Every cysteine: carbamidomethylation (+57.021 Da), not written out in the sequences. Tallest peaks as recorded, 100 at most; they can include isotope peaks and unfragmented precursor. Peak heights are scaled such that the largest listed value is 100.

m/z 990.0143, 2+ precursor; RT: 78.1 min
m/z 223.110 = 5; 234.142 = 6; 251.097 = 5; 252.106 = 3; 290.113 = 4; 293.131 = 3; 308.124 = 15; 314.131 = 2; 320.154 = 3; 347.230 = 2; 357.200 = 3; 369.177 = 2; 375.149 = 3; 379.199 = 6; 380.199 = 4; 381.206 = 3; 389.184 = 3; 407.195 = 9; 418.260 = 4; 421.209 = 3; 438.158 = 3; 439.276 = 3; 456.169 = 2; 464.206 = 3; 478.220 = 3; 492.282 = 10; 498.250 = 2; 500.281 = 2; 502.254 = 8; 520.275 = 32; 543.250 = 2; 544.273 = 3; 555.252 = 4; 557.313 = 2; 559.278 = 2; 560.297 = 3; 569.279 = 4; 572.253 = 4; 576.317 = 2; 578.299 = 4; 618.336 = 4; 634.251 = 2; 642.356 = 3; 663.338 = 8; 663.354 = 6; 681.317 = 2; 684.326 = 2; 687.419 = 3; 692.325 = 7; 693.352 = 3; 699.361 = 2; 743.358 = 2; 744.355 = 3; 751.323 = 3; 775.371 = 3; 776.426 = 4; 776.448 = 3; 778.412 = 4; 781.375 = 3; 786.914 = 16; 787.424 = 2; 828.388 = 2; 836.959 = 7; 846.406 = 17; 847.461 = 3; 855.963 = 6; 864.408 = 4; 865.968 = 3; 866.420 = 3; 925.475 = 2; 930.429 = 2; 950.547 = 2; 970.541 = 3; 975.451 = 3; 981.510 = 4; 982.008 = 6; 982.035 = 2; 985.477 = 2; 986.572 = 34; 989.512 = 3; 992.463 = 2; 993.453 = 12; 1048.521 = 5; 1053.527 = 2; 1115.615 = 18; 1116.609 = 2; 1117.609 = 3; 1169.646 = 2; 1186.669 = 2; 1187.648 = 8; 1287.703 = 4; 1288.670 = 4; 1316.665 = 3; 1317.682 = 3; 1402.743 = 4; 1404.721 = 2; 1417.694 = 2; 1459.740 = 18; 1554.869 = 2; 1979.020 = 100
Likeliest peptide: SYGVLGDTAEPLLNMAISK
Estimated probability: 99%
Theoretical neutral mass: 1978.0081 Da
Precursor error: +3.0 ppm
Explained intensity: 66%
Organism: Flavobacterium johnsoniae
Measured neutral mass: 1978.014 Da
Residues whose order the peaks leave open: S1-G3, P11-L12, N14-M15, S18-K19
Interpreted peaks: [(234.14, "y(2)"), (347.23, "y(3)"), (418.26, "y(4)"), (663.35, "y(6)"), (776.43, "y(7)"), (986.57, "y(9)"), (1115.62, "y(10)"), (1186.67, "y(11)"), (1287.70, "y(12)"), (1402.74, "y(13)"), (1459.74, "y(14)"), (786.91, "y(15) 2+"), (308.12, "b(3)"), (407.20, "b(4)"), (520.28, "b(5)"), (692.33, "b(7)"), (864.41, "b(9)"), (993.45, "b(10)"), (1316.67, "b(13)"), (1169.65, "y(11)-NH3"), (693.35, "y(13)-NH3 2+"), (778.41, "y(15)-NH3 2+"), (855.96, "y(17)-H2O 2+"), (290.11, "b(3)-H2O"), (389.18, "b(4)-H2O"), (559.28, "b(6)-H2O"), (775.37, "b(8)-H2O"), (846.41, "b(9)-H2O"), (975.45, "b(10)-H2O"), (223.11, "a(2)"), (379.20, "a(4)"), (492.28, "a(5)"), (981.51, "prec-NH3 2+"), (1979.02, "prec"), (982.01, "prec-NH3 2+ M+1"), (1116.61, "y(10) M+1"), (1117.61, "y(10) M+2")]

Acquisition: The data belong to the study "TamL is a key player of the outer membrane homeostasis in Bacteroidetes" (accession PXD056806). The sample was taken from Flavobacterium johnsoniae. The sample: medium: CYE medium. Cleaved with trypsin. Acquisition was done on timsTOF Pro.